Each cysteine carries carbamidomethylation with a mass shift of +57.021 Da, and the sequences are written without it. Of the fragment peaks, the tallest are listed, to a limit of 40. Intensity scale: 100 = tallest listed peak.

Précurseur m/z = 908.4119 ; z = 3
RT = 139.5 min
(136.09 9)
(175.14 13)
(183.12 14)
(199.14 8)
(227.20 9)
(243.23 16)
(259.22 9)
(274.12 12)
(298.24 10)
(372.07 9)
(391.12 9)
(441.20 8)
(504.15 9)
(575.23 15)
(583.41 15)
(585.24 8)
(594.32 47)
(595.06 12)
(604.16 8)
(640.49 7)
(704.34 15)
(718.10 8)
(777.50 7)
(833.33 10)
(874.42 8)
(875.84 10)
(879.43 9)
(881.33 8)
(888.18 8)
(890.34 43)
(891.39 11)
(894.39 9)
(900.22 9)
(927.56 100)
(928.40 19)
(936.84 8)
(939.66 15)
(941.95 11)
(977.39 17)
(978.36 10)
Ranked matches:
- DWECM(+15.99)NSLLLEEPLSGEEALTDR 99%
PTMs: oxidation on M5
Elemental formula: C114H179N29O44S2
Theoretical neutral mass: 2722.2102 Da
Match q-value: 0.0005
Protein match: Cohesin subunit SA-2 (Stag2, O35638)
Neutral mass: 2722.214 Da
Residues the ladder does not order: D1-E12, P13-L14, T21-D22
Ion assignments:
(136.09 9) none
(175.14 13) y1
(183.12 14) none
(199.14 8) none
(227.20 9) none
(243.23 16) none
(259.22 9) none
(274.12 12) a2
(298.24 10) none
(372.07 9) none
(391.12 9) y3
(441.20 8) none
(504.15 9) y4
(575.23 15) y5
(583.41 15) none
(585.24 8) y11-H2O^2+
(594.32 47) y11^2+
(595.06 12) none
(604.16 8) none
(640.49 7) none
(704.34 15) y6
(718.10 8) none
(777.50 7) none
(833.33 10) y7
(874.42 8) none
(875.84 10) none
(879.43 9) none
(881.33 8) none
(888.18 8) none
(890.34 43) y8
(891.39 11) y8 isotope
(894.39 9) none
(900.22 9) none
(927.56 100) y17-H2O^2+
(928.40 19) none
(936.84 8) none
(939.66 15) none
(941.95 11) none
(977.39 17) y9
(978.36 10) y9 isotope

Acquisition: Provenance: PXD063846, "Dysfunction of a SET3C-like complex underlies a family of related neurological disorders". The sample was obtained from Mus musculus. Conditions of this sample: material: cells; treatment: bait: wild-type EGFP-ANKRD11. Proteins were digested with trypsin. Fragmentation was carried out by HCD. The fragment scans are low resolution (about ±0.5 m/z).